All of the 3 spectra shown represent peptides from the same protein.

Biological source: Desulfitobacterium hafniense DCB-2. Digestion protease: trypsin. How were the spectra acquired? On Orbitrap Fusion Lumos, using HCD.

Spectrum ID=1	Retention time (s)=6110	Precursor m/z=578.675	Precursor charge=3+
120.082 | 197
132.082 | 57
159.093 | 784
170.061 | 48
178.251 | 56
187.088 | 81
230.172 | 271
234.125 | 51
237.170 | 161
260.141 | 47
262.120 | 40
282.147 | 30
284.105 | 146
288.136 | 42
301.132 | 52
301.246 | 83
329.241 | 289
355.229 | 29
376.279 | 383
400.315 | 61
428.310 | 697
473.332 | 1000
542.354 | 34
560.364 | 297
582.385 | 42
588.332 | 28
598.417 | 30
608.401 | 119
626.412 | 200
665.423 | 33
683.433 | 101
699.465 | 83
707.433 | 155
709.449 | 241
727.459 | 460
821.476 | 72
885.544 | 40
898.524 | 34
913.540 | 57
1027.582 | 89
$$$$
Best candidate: (tmt)-VVPTTWNFSPK(tmt)
Reliability: near certain, 99%
What each peak is: 473.332: y2+ | 159.093: imm W | 428.310: b2+ | 727.459: b5+ | 376.279: y1+ | 560.364: y3+ | 329.241: b1+ | 230.172: whole tag | 709.449: b5-H2O+ | 626.412: b4+ | 120.082: imm F | 237.170: y2++ | 707.433: y4+ | 608.401: b4-H2O+ | 1027.582: b7+ | 699.465: a5+ | 301.246: a1+ | 821.476: y5+ | 400.315: a2+ | 913.540: b6+ | 301.132: internal WN | 234.125: internal NF-CO | 260.141: internal TW-CO | 288.136: internal TW | 262.120: internal NF | 885.544: a6+ | 542.354: y3-H2O+ | 598.417: a4+

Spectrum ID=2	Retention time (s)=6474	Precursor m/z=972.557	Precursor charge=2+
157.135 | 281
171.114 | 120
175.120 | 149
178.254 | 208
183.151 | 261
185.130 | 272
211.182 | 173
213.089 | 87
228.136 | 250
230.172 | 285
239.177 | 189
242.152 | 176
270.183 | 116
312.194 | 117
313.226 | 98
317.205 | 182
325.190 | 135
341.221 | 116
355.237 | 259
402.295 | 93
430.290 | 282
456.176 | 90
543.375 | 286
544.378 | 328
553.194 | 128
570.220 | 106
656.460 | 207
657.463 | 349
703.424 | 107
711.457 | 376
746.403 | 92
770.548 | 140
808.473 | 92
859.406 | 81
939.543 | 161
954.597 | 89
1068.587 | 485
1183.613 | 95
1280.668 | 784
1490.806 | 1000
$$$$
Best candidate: ALIGVPIPDENNPINIVR
Reliability: near certain, 98%
What each peak is: 1490.806: y13+ | 1280.668: y11+ | 1068.587: y9+ | 711.457: y6+ | 157.135: a2+ | 185.130: b2+ | 355.237: b4+ | 228.136: internal IN | 939.543: y8+ | 175.120: y1+ | 325.190: internal NPI | 171.114: internal IG | 270.183: internal IGV | 341.221: internal INI | 570.220: internal PDENN | 1183.613: y10+ | 808.473: y7-NH3+ | 456.176: internal PDEN | 213.089: internal PD

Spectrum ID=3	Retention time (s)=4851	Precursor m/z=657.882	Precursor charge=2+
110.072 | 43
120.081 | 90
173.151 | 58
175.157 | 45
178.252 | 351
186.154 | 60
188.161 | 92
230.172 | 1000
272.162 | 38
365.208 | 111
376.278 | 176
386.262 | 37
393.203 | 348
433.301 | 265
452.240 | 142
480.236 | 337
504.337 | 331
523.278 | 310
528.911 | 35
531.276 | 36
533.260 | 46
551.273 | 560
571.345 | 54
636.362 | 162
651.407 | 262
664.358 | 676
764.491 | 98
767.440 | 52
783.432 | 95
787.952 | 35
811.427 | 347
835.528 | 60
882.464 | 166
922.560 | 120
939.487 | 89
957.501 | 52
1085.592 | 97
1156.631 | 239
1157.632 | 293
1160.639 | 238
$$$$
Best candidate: (tmt)-M(diox)SALFAGK(tmt)
Reliability: very likely, 90%
What each peak is: 230.172: whole tag | 664.358: b4+ | 551.273: b3+ | 393.203: b1+ | 811.427: b5+ | 480.236: b2+ | 504.337: y3+ | 523.278: a3+ | 433.301: y2+ | 651.407: y4+ | 376.278: y1+ | 882.464: b6+ | 636.362: a4+ | 452.240: a2+ | 922.560: y7+ | 365.208: a1+ | 764.491: y5+ | 783.432: a5+ | 120.081: imm F | 939.487: b7+ | 835.528: y6+ | 533.260: b3-H2O+ | 272.162: internal SAL

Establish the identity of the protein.
Hydrogen:quinone oxidoreductase (Dhaf_2742, B8FWF6).

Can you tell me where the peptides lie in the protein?
MSALFAGK (187-194), VVPTTWNFSPK (450-460), ALIGVPIPDENNPINIVR (472-489).

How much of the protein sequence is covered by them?
37/518 residues (7%).